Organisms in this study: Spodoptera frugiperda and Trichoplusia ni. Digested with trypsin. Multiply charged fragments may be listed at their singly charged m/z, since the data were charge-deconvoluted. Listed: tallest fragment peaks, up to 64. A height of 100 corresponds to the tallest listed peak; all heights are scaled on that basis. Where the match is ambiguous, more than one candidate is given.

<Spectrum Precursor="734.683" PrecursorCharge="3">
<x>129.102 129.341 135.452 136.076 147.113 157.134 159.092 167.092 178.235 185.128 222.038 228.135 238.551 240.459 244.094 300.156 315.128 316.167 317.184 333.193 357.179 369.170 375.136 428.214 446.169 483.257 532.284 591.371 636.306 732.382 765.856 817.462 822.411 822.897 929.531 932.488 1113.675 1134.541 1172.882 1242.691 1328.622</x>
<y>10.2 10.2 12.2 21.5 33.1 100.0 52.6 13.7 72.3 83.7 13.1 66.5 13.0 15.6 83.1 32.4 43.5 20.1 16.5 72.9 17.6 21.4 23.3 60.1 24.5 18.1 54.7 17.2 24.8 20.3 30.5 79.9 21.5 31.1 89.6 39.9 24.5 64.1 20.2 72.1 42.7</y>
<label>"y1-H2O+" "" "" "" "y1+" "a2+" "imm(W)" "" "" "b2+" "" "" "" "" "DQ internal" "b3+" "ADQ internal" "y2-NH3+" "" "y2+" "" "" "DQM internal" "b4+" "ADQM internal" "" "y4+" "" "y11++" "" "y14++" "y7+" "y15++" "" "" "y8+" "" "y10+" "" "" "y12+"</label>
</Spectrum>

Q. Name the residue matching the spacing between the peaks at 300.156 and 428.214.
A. The spacing comes out at 128.058. That corresponds to glutamine (Q), residue mass 128.059.

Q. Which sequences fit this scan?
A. IADQMIAMGHSDN(deam)ATIAQWK (confidence 0.99)

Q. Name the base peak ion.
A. m/z 157.134 = a2+; the first 2 residues (IA), charge 1+, minus CO.